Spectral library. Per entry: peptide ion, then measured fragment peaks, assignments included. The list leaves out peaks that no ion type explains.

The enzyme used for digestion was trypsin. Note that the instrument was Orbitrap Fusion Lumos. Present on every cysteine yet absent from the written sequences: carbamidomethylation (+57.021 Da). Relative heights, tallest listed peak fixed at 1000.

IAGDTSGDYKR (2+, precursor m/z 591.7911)
157.133 ... 224 <a2>
175.119 ... 254 <y1>
185.128 ... 142 <b2>
242.150 ... 93 <b3>
244.092 ... 43 <int AGD>
466.276 ... 165 <y3>
471.218 ... 39 <y8^2>
490.725 ... 38 <y9-H2O^2>
638.323 ... 169 <y5>
725.355 ... 337 <y6>
826.402 ... 625 <y7>
941.428 ... 81 <y8>
980.438 ... 56 <y9-H2O>
998.449 ... 1000 <y9>
1051.470 ... 75 <y10-H2O>
1069.486 ... 776 <y10>
How sure: 0.99

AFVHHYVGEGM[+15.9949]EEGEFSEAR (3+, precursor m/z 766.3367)
175.119 ... 842 <y1>
246.156 ... 277 <y2>
574.295 ... 1000 <b5-H2O>
592.296 ... 397 <b5>
609.299 ... 437 <y5>
755.360 ... 393 <b6>
795.367 ... 749 <y7>
911.448 ... 462 <b8>
924.405 ... 395 <y8>
1053.455 ... 305 <y9>
1097.522 ... 428 <b10>
How sure: 0.99

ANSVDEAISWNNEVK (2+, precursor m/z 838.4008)
147.113 ... 114 <y1>
169.061 ... 114 <b2-NH3>
186.088 ... 434 <b2>
244.093 ... 102 <int NE>
245.077 ... 195 <int DE>
246.182 ... 130 <y2>
255.109 ... 511 <b3-H2O>
273.120 ... 338 <b3>
274.120 ... 85 <int SW>
302.135 ... 75 <int SVD>
316.115 ... 287 <int DEA>
357.215 ... 102 <y3-H2O>
358.137 ... 215 <int NNE>
415.180 ... 86 <int VDEA>
472.241 ... 86 <y4-NH3>
489.268 ... 223 <y4>
544.217 ... 83 <int WNNE>
586.283 ... 121 <y5-NH3>
603.309 ... 363 <y5>
772.367 ... 74 <y6-NH3>
789.391 ... 323 <y6>
859.398 ... 149 <y7-NH3>
876.423 ... 1000 <y7>
989.508 ... 404 <y8>
1060.542 ... 319 <y9>
1189.587 ... 143 <y10>
1287.600 ... 95 <y11-NH3>
1304.614 ... 384 <y11>
1403.687 ... 91 <y12>
How sure: 0.99